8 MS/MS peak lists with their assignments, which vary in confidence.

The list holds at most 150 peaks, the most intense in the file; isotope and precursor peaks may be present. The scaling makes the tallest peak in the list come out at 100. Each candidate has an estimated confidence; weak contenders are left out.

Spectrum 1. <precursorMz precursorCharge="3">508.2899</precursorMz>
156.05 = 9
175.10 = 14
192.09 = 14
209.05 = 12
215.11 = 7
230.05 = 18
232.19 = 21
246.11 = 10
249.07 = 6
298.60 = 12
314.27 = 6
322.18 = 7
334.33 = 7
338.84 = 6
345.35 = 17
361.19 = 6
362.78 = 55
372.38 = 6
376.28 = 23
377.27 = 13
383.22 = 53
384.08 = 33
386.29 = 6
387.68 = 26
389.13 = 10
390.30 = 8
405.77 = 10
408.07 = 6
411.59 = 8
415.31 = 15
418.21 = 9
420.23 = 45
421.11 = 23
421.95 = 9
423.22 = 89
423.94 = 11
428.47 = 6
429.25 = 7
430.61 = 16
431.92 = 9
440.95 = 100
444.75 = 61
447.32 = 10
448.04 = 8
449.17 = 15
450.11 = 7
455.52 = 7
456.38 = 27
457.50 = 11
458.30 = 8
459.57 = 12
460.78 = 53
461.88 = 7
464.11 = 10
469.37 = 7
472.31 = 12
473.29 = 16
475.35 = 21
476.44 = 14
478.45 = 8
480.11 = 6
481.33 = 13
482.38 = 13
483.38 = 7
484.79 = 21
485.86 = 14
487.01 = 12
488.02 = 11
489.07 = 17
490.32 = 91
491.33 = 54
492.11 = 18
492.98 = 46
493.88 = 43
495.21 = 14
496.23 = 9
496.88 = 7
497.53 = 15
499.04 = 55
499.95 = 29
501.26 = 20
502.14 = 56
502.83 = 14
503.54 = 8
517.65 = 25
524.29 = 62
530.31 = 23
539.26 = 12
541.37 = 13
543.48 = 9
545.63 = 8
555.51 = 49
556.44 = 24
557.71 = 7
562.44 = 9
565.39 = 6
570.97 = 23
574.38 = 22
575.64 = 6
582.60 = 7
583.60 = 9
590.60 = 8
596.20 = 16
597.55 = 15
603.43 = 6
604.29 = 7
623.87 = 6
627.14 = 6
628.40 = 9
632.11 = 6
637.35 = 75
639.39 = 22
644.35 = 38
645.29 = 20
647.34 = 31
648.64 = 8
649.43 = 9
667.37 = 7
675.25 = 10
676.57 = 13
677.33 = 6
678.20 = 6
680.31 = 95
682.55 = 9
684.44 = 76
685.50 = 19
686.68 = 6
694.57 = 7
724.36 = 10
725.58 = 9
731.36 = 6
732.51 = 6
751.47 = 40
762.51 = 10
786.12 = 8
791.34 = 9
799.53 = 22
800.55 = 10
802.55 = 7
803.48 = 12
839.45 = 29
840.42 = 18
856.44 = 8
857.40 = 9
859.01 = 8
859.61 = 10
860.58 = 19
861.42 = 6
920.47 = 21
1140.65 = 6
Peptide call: (tmt)-LLVEN(deam)GANVHAR, 0.99
Error: +0.8 ppm
From protein: Transient receptor potential cation channel subfamily V member 2 (TRPV2, Q9Y5S1)
Taxon: Homo sapiens
Fragment assignments: [(175.10, "y(1)"), (246.11, "y(2)"), (383.22, "y(3)"), (482.38, "y(4)"), (667.37, "y(6)"), (334.33, "y(6)^2"), (724.36, "y(7)"), (362.78, "y(7)^2"), (839.45, "y(8)"), (420.23, "y(8)^2"), (484.79, "y(9)^2"), (456.38, "b(2)"), (555.51, "b(3)"), (684.44, "b(4)"), (799.53, "b(5)"), (856.44, "b(6)"), (1140.65, "b(9)"), (570.97, "b(9)^2"), (639.39, "b(10)^2"), (428.47, "a(2)"), (457.50, "b(2) iso1"), (556.44, "b(3) iso1"), (685.50, "b(4) iso1"), (800.55, "b(5) iso1"), (840.42, "y(8) iso1")]

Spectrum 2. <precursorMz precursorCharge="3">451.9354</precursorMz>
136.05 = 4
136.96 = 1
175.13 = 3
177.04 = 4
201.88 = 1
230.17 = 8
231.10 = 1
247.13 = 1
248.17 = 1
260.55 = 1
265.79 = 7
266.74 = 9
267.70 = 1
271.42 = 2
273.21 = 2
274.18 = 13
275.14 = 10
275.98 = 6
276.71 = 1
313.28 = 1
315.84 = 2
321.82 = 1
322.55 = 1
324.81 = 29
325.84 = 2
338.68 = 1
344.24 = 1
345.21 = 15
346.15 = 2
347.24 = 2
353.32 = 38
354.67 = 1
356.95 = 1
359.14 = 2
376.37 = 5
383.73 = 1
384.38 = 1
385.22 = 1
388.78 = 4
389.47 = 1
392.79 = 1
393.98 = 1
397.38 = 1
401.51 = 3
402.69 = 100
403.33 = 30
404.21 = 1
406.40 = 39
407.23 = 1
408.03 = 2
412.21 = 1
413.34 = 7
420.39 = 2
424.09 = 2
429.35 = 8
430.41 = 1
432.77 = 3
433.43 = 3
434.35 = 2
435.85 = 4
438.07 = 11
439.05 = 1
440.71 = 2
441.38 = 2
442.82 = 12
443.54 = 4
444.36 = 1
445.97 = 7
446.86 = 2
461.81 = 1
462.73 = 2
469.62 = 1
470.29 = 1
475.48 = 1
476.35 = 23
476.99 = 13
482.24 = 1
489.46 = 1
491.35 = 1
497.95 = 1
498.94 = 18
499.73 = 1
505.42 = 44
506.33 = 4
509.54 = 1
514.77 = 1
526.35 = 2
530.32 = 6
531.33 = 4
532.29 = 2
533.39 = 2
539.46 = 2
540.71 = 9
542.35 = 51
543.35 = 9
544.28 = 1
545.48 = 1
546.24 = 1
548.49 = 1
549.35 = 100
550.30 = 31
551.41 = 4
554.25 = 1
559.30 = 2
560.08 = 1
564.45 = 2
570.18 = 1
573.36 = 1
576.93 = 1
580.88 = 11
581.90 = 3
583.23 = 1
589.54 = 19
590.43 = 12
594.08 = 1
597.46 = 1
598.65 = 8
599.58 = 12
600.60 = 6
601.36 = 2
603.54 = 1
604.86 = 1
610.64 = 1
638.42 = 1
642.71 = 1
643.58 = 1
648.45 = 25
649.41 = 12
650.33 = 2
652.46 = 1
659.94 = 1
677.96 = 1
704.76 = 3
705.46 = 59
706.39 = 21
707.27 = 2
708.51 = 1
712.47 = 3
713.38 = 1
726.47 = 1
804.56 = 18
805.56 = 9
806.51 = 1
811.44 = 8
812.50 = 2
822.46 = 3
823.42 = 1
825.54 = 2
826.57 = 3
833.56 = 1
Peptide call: (tmt)-AGAIYVFQVR selected as M+1, 0.99
From protein: Ephrin type-B receptor 2 (EPHB2, P29323)
Taxon: Homo sapiens
Fragment assignments: [(175.13, "y(1)"), (274.18, "y(2)"), (549.35, "y(4)"), (648.45, "y(5)"), (324.81, "y(5)^2"), (811.44, "y(6)"), (406.40, "y(6)^2"), (429.35, "b(3)"), (542.35, "b(4)"), (705.46, "b(5)"), (353.32, "b(5)^2"), (804.56, "b(6)"), (402.69, "b(6)^2"), (476.35, "b(7)^2"), (540.71, "b(8)^2"), (580.88, "b(9)-H2O^2"), (273.21, "a(1)"), (136.05, "imm. Y"), (430.41, "b(3) iso1"), (543.35, "b(4) iso1"), (550.30, "y(4) iso1"), (649.41, "y(5) iso1"), (706.39, "b(5) iso1"), (805.56, "b(6) iso1"), (812.50, "y(6) iso1")]

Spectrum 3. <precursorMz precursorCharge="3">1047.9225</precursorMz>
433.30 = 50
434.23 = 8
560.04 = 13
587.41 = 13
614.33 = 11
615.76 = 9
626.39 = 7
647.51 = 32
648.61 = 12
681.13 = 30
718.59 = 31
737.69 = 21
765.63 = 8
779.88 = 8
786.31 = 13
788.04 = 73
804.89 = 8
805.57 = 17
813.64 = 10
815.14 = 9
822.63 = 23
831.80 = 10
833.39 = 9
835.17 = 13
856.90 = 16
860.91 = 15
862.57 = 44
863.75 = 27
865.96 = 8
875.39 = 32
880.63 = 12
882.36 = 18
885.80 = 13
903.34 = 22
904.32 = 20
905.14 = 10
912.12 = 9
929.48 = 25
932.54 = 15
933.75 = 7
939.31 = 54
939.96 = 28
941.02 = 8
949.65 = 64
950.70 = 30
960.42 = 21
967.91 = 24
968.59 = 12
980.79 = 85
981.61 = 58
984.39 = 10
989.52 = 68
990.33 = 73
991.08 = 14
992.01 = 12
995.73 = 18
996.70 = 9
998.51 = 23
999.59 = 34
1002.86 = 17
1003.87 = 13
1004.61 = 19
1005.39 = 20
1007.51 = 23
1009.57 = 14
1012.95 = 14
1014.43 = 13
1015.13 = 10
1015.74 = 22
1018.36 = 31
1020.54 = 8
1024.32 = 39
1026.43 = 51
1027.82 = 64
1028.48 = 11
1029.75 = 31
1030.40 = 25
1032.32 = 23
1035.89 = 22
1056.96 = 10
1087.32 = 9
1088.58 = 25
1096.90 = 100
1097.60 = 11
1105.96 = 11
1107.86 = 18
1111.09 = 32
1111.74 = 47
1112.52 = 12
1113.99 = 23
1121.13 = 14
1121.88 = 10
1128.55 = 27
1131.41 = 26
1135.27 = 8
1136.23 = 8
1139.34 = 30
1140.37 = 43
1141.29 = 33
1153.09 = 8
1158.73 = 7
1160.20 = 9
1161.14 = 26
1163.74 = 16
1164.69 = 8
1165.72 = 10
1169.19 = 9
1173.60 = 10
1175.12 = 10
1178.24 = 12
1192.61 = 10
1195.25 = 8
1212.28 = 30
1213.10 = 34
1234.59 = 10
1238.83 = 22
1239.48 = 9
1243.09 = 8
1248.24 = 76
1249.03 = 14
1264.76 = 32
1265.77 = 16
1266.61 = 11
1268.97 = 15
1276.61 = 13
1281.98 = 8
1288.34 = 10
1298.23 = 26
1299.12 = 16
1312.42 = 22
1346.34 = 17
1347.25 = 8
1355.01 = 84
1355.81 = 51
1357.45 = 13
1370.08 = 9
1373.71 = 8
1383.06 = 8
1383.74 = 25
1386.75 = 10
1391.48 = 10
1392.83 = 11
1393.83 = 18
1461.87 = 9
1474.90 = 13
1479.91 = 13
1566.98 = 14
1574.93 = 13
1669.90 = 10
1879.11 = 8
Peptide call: (tmt)-K(tmt)PSGVGSSAMITSSGATITSGSATLGK(tmt) selected as M+1, 0.99
From protein: Neuron navigator 3 (NAV3, Q8IVL0)
Taxon: Homo sapiens
Fragment assignments: [(433.30, "y(2)"), (647.51, "y(4)"), (718.59, "y(5)"), (805.57, "y(6)"), (862.57, "y(7)"), (949.65, "y(8)"), (1163.74, "y(10)"), (1264.76, "y(11)"), (1392.83, "y(13)"), (1479.91, "y(14)"), (1566.98, "y(15)"), (1035.89, "y(20)^2"), (1107.86, "y(22)^2"), (587.41, "b(1)"), (1158.73, "b(8)"), (681.13, "b(10)^2"), (737.69, "b(11)^2"), (1574.93, "b(12)"), (788.04, "b(12)^2"), (831.80, "b(13)^2"), (875.39, "b(14)^2"), (939.31, "b(16)^2"), (989.52, "b(17)^2"), (1096.90, "b(19)^2"), (1140.37, "b(20)^2"), (1212.28, "b(22)^2"), (1298.23, "b(24)^2"), (1355.01, "b(25)^2"), (932.54, "y(8)-NH3"), (980.79, "b(17)-H2O^2"), (434.23, "y(2) iso1"), (648.61, "y(4) iso1"), (863.75, "y(7) iso1"), (950.70, "y(8) iso1"), (1164.69, "y(10) iso1"), (1265.77, "y(11) iso1")]

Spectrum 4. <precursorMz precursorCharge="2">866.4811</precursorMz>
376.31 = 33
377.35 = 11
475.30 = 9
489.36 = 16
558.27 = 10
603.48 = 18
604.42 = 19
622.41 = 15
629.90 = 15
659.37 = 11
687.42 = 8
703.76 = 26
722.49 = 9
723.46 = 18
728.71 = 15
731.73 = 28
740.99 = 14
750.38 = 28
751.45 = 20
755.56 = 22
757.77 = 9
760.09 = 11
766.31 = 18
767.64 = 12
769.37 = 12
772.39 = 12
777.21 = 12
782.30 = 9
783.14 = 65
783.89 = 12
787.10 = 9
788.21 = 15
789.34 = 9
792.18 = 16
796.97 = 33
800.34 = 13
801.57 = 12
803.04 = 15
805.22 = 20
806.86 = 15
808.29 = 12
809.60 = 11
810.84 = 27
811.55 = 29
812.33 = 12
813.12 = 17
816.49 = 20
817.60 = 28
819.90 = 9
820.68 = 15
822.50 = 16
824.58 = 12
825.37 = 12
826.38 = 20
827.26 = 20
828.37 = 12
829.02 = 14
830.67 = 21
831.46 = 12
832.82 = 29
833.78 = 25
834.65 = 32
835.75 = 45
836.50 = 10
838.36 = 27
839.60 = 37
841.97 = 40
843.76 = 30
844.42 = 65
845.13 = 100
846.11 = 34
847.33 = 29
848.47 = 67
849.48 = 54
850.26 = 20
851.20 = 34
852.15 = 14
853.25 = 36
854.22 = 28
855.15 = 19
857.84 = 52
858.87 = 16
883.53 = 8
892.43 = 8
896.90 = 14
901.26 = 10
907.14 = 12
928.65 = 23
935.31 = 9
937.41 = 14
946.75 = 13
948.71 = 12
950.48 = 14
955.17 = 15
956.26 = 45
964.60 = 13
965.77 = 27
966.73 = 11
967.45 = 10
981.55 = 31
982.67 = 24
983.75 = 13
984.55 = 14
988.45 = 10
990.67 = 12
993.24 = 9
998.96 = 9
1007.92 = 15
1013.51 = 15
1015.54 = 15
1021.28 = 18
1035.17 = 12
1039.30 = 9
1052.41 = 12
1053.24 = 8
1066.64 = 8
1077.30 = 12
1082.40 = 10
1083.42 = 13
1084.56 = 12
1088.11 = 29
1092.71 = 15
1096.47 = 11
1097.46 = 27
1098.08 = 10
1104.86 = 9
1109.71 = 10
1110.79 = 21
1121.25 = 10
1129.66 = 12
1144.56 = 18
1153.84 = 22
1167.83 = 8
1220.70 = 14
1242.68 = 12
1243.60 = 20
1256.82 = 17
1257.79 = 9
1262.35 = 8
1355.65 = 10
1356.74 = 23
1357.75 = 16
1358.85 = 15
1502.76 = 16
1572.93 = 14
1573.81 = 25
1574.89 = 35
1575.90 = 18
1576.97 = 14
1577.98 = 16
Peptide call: (tmt)-GSTFQNTYNLK(tmt) selected as M+1, 0.98
From protein: Serine/threonine-protein phosphatase 2A regulatory subunit B'' subunit alpha (PPP2R3A, Q06190)
Taxon: Homo sapiens
Fragment assignments: [(376.31, "y(1)"), (489.36, "y(2)"), (603.48, "y(3)"), (766.31, "y(4)"), (981.55, "y(6)"), (1109.71, "y(7)"), (1256.82, "y(8)"), (475.30, "b(3)"), (622.41, "b(4)"), (750.38, "b(5)"), (1242.68, "b(9)"), (1355.65, "b(10)"), (604.42, "b(4)-H2O"), (857.84, "p-NH3^2"), (377.35, "y(1) iso1"), (982.67, "y(6) iso1"), (1257.79, "y(8) iso1")]

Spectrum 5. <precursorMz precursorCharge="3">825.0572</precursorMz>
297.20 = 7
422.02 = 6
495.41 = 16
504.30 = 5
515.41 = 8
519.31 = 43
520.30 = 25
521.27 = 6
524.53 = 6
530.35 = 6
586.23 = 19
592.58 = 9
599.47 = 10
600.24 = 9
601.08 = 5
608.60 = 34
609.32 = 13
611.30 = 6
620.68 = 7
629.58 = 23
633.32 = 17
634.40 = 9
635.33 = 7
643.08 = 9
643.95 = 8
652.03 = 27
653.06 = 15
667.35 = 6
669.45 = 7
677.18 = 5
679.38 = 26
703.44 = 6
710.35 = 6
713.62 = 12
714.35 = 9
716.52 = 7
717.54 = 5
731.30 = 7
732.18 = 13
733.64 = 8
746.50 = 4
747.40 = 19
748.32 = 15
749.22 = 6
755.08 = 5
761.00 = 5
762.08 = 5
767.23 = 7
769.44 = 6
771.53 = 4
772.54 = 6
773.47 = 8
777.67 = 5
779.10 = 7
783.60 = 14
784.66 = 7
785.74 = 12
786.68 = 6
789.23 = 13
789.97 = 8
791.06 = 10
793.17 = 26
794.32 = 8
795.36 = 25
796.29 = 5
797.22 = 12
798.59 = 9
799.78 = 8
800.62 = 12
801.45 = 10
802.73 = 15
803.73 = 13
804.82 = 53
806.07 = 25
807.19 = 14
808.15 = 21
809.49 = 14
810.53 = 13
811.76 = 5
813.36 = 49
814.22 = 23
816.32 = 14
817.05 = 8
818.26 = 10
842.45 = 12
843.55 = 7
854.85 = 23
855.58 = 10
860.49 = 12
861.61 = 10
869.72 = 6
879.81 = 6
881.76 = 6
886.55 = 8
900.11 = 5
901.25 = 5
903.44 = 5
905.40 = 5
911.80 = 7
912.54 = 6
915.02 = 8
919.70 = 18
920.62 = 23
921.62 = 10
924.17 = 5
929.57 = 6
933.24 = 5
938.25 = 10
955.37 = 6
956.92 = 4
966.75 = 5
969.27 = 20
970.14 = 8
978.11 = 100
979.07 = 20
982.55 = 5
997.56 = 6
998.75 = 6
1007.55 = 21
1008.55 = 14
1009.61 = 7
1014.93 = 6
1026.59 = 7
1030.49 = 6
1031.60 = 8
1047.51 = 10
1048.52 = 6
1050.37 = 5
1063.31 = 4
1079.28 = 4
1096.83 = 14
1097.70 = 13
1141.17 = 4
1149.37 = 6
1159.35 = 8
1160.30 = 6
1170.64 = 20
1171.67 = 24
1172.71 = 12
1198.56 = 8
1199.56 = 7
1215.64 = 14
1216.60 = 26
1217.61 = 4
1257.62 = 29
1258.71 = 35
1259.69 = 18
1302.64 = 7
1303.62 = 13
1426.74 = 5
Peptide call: (tmt)-ATQWGSFYSPAQTANNPC(cam)SR selected as M+1, 0.80 / (tmt)-ATQWGSFYSPAQTANN(deam)PC(cam)SR, 0.05 / (tmt)-ATQWGSFYSPAQTAN(deam)NPC(cam)SR, 0.05
Deamidation and a 13C precursor both add about 1 Da.
From protein: UPF0606 protein KIAA1549 (KIAA1549, Q9HCM3)
Taxon: Homo sapiens
Fragment assignments for the first candidate: [(519.31, "y(4)"), (633.32, "y(5)"), (747.40, "y(6)"), (818.26, "y(7)"), (1047.51, "y(9)"), (1215.64, "y(11)"), (608.60, "y(11)^2"), (1302.64, "y(12)"), (652.03, "y(12)^2"), (530.35, "b(3)"), (716.52, "b(4)"), (773.47, "b(5)"), (860.49, "b(6)"), (1007.55, "b(7)"), (1170.64, "b(8)"), (1257.62, "b(9)"), (713.62, "b(11)^2"), (920.62, "b(15)^2"), (842.45, "b(6)-H2O"), (1008.55, "b(7) iso1"), (1048.52, "y(9) iso1")]

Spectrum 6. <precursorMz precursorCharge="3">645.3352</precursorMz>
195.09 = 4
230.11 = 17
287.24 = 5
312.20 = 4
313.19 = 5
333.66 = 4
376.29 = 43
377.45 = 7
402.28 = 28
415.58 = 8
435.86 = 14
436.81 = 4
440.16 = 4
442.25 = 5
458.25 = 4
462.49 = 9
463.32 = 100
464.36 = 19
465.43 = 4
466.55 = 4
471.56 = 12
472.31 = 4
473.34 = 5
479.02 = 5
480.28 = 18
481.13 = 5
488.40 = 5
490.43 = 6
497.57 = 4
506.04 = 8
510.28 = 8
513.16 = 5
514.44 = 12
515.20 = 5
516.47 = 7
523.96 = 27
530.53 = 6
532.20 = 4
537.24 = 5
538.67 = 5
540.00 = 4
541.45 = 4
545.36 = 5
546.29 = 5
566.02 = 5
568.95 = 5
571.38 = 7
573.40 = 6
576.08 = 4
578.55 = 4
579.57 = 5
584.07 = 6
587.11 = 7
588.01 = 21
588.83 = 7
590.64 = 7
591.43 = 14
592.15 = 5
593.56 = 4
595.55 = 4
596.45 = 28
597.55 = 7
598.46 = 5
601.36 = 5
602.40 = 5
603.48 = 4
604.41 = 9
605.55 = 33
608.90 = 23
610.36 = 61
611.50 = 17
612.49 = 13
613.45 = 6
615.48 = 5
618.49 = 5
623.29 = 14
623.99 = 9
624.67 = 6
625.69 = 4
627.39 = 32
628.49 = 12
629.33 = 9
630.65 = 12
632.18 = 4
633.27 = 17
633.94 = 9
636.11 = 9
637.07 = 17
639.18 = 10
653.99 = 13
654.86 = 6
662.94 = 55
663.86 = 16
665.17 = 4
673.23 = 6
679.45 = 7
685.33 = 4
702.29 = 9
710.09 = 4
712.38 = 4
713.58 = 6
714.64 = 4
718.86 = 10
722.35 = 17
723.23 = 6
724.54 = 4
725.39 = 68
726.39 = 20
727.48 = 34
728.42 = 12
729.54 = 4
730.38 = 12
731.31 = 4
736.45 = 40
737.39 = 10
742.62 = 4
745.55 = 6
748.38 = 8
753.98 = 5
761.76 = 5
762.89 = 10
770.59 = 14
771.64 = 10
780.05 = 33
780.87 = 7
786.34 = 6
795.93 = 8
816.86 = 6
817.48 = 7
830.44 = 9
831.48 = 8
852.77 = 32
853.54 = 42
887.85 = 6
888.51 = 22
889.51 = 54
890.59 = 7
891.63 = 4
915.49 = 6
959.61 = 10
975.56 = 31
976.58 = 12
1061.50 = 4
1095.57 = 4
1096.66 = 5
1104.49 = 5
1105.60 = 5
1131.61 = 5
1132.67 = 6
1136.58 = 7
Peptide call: TQNK(tmt)EESYDFSK(tmt), 0.99
Error: +0.2 ppm
From protein: Tight junction protein 2 (TJP2, Q9UDY2)
Taxon: Homo sapiens
Fragment assignments: [(376.29, "y(1)"), (463.32, "y(2)"), (610.36, "y(3)"), (725.39, "y(4)"), (888.51, "y(5)"), (975.56, "y(6)"), (1104.49, "y(7)"), (852.77, "y(10)^2"), (230.11, "b(2)"), (830.44, "b(5)"), (959.61, "b(6)"), (480.28, "b(6)^2"), (523.96, "b(7)^2"), (605.55, "b(8)^2"), (662.94, "b(9)^2"), (736.45, "b(10)^2"), (780.05, "b(11)^2"), (596.45, "b(8)-H2O^2"), (653.99, "b(9)-H2O^2"), (727.48, "b(10)-H2O^2"), (377.45, "y(1) iso1"), (464.36, "y(2) iso1"), (611.50, "y(3) iso1"), (726.39, "y(4) iso1"), (976.58, "y(6) iso1")]

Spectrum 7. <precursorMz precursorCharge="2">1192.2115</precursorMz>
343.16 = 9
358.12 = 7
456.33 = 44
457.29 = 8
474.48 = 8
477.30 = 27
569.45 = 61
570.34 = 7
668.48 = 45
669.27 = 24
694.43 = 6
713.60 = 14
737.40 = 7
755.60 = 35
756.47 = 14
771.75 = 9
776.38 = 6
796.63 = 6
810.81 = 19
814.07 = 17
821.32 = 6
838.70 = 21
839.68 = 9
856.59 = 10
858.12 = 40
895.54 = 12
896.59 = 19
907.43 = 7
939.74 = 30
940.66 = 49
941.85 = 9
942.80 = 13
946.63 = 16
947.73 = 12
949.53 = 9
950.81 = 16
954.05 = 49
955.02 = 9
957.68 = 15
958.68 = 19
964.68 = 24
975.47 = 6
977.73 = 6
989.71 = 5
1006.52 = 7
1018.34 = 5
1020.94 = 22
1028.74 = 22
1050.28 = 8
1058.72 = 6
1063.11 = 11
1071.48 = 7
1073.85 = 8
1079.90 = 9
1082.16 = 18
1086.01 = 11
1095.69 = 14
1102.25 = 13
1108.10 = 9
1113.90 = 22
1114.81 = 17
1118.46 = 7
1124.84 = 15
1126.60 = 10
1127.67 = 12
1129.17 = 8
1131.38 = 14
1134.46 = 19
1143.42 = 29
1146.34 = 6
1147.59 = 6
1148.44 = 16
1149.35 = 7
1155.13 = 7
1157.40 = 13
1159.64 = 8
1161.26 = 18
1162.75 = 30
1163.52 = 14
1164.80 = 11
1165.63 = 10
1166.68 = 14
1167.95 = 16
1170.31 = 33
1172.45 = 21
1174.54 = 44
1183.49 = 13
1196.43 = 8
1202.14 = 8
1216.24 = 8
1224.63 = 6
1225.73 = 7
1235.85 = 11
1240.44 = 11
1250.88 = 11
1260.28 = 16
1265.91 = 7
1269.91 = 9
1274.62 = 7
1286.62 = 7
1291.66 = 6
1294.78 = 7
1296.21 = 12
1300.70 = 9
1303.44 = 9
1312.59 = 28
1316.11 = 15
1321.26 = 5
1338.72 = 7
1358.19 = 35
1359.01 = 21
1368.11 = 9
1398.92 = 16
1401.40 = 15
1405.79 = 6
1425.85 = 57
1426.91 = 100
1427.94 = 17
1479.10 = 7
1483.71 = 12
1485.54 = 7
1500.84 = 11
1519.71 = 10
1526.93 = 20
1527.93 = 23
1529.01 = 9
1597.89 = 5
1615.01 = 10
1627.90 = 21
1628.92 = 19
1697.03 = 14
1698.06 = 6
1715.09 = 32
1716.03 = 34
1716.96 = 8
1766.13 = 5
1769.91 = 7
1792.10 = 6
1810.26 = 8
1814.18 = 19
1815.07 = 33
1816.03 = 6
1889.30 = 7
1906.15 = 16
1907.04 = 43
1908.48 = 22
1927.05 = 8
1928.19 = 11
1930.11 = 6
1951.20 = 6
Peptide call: (tmt)-LLIVSTTPYSEK(tmt)DTK(tmt) selected as M+1, 0.99
From protein: RuvB-like 2 (RUVBL2, Q9Y230)
Taxon: Homo sapiens
Fragment assignments: [(477.30, "y(2)"), (949.53, "y(4)"), (1425.85, "y(8)"), (713.60, "y(8)^2"), (1526.93, "y(9)"), (1627.90, "y(10)"), (1715.09, "y(11)"), (858.12, "y(11)^2"), (907.43, "y(12)^2"), (1927.05, "y(13)"), (343.16, "b(1)"), (456.33, "b(2)"), (569.45, "b(3)"), (668.48, "b(4)"), (755.60, "b(5)"), (856.59, "b(6)"), (957.68, "b(7)"), (1906.15, "b(13)"), (737.40, "b(5)-H2O"), (1405.79, "a(11)"), (457.29, "b(2) iso1"), (570.34, "b(3) iso1"), (756.47, "b(5) iso1"), (1527.93, "y(9) iso1"), (1628.92, "y(10) iso1"), (1716.03, "y(11) iso1"), (1928.19, "y(13) iso1")]

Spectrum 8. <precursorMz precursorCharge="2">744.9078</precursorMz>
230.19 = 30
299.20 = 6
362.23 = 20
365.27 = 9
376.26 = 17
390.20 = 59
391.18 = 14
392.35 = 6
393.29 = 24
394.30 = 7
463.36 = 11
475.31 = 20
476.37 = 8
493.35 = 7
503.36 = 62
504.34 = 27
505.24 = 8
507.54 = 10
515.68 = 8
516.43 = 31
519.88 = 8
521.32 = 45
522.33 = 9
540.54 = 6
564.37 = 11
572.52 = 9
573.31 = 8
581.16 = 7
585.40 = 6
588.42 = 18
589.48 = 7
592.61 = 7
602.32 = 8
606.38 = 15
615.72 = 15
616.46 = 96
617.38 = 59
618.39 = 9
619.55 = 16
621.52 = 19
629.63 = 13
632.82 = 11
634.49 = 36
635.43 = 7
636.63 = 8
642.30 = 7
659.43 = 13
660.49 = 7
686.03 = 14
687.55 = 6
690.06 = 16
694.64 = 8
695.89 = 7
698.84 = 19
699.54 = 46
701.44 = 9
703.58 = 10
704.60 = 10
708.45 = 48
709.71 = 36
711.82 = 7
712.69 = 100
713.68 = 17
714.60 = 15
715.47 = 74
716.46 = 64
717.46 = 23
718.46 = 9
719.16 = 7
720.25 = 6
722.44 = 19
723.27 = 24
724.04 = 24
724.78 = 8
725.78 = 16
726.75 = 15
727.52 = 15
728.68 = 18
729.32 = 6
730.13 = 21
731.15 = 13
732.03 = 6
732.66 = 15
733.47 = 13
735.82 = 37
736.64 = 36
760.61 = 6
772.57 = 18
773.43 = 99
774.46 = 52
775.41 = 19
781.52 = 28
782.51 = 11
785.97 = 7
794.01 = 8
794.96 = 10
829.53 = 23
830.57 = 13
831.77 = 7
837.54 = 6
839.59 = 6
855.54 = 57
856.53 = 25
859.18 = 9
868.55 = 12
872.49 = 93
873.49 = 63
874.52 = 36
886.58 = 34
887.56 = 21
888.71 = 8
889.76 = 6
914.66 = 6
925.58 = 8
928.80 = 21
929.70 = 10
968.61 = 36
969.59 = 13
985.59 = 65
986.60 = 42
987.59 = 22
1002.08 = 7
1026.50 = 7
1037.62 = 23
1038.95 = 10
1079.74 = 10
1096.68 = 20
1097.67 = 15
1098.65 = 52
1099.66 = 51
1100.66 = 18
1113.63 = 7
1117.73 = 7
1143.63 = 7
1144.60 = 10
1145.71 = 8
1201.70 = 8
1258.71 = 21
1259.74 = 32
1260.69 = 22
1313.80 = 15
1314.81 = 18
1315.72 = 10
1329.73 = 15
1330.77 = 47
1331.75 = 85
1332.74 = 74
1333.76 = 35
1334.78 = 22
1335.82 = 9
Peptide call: (tmt)-C(cam)LIVGGGPC(cam)GLR selected as M+1, 0.99
From protein: [F-actin]-monooxygenase MICAL2 (MICAL2, O94851)
Taxon: Homo sapiens
Fragment assignments: [(602.32, "y(5)"), (659.43, "y(6)"), (773.43, "y(8)"), (872.49, "y(9)"), (985.59, "y(10)"), (493.35, "y(10)^2"), (1098.65, "y(11)"), (390.20, "b(1)"), (503.36, "b(2)"), (616.46, "b(3)"), (715.47, "b(4)"), (772.57, "b(5)"), (829.53, "b(6)"), (886.58, "b(7)"), (1143.63, "b(9)"), (1313.80, "b(11)"), (585.40, "y(5)-NH3"), (642.30, "y(6)-NH3"), (868.55, "b(7)-H2O"), (362.23, "a(1)"), (475.31, "a(2)"), (588.42, "a(3)"), (687.55, "a(4)"), (735.82, "p-H2O^2"), (391.18, "b(1) iso1"), (504.34, "b(2) iso1"), (774.46, "y(8) iso1"), (830.57, "b(6) iso1"), (873.49, "y(9) iso1"), (887.56, "b(7) iso1"), (986.60, "y(10) iso1")]

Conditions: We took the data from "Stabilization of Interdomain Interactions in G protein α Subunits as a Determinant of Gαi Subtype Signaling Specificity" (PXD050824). Taxon: Homo sapiens. Peptides were produced with trypsin as the protease. Fragmentation by CID; spectra measured on Orbitrap Fusion. Fragments were measured at unit resolution, so match them within 0.5 m/z.